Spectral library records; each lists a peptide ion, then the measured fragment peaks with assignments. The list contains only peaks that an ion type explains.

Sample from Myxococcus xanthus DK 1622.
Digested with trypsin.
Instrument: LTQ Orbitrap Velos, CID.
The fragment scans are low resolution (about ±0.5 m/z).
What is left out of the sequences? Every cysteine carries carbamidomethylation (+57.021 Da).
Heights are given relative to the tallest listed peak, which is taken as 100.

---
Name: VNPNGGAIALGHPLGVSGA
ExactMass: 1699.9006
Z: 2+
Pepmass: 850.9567
productMz: [390.44, 503.46, 522.26, 600.37, 601.30, 706.55, 719.53, 723.50, 734.41, 737.44, 744.45, 794.51, 889.55, 907.63, 978.65, 1091.81, 1101.68, 1219.73, 1276.81, 1368.77, 1487.96]
height: [3, 4, 5, 12, 4, 8, 4, 8, 12, 7, 100, 31, 10, 26, 32, 17, 12, 3, 6, 3, 6]
annotation: ["y5", "y6", "b6-NH3", "y7", "y7 iso1", "b8-NH3", "y8-H2O", "b8", "b16(2+)", "y8", "y17(2+)", "y9", "b10-H2O or y10-H2O", "y10 or b10", "y11", "y12", "b12", "y14", "y15", "b15", "y17"]
Estimated confidence: 0.99

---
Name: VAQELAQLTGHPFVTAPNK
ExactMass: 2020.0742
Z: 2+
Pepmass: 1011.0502
productMz: [358.18, 428.24, 429.24, 513.35, 523.34, 530.28, 541.34, 542.38, 595.48, 612.30, 613.25, 629.38, 723.51, 740.49, 741.33, 776.52, 835.59, 853.42, 854.48, 873.52, 874.52, 926.32, 936.58, 993.59, 1067.60, 1148.70, 1149.63, 1168.69, 1169.67, 1281.70, 1282.72, 1392.76, 1393.85, 1409.82, 1410.94, 1480.92, 1481.93, 1491.80, 1492.91, 1574.94, 1646.96, 1663.93, 1664.92]
height: [26, 6, 9, 8, 7, 20, 14, 7, 5, 16, 6, 28, 5, 12, 7, 8, 8, 28, 7, 100, 47, 11, 7, 47, 50, 52, 26, 79, 47, 45, 34, 30, 23, 25, 24, 39, 26, 29, 20, 8, 10, 50, 47]
annotation: ["y3", "b4", "y4", "a5 or y5-NH3", "b5-H2O", "y5", "b5", "b5 iso1", "b6-NH3", "b6", "b6 iso1", "y6", "b7-NH3", "b7", "b7 iso1", "y7", "b8-H2O", "b8", "b8 iso1", "y8", "y8 iso1", "y17(2+)", "b9-H2O", "b10-H2O or y9-NH3", "y10", "b11", "b11 iso1", "y11", "y11 iso1", "y12", "y12 iso1", "b13", "b13 iso1", "y13", "y13 iso1", "y14", "y14 iso1", "b14", "b14 iso1", "b15-H2O", "b16-NH3", "b16", "b16 iso1"]
Estimated confidence: 0.99